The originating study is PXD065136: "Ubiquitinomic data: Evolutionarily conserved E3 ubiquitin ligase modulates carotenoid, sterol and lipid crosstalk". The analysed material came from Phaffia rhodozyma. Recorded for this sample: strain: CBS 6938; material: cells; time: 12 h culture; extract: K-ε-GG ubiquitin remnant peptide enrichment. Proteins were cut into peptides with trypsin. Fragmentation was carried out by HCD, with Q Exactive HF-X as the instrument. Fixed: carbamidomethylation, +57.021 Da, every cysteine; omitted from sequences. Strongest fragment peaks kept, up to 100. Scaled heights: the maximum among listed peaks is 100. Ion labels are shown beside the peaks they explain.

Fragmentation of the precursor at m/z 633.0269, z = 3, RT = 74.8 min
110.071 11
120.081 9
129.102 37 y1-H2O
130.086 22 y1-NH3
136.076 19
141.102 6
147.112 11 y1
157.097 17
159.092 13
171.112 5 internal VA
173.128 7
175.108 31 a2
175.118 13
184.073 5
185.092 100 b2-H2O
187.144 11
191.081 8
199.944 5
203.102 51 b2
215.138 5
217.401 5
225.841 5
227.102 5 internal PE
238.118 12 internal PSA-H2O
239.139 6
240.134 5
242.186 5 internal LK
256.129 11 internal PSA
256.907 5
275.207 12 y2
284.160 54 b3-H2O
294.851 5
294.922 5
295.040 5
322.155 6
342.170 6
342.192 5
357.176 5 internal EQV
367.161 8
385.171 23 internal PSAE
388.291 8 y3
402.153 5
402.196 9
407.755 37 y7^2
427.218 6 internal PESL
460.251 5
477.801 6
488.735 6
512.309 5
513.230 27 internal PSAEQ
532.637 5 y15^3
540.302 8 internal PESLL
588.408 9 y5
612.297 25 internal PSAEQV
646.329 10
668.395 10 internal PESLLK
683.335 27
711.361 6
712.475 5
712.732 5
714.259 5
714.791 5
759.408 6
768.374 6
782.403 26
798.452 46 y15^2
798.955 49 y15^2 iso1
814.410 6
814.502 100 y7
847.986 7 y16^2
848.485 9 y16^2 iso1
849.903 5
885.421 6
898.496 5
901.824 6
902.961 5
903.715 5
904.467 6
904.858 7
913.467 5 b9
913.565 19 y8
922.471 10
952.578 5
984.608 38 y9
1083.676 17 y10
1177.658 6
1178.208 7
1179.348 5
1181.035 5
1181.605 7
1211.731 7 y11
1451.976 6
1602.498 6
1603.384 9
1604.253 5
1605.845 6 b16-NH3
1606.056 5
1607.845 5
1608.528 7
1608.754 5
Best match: TTVPSAEQVAVPESLLKK [0.99]
Elemental formula: C84H145N21O28
Mass error: +1.1 ppm
Backbone bonds with an ion: 11 of 17
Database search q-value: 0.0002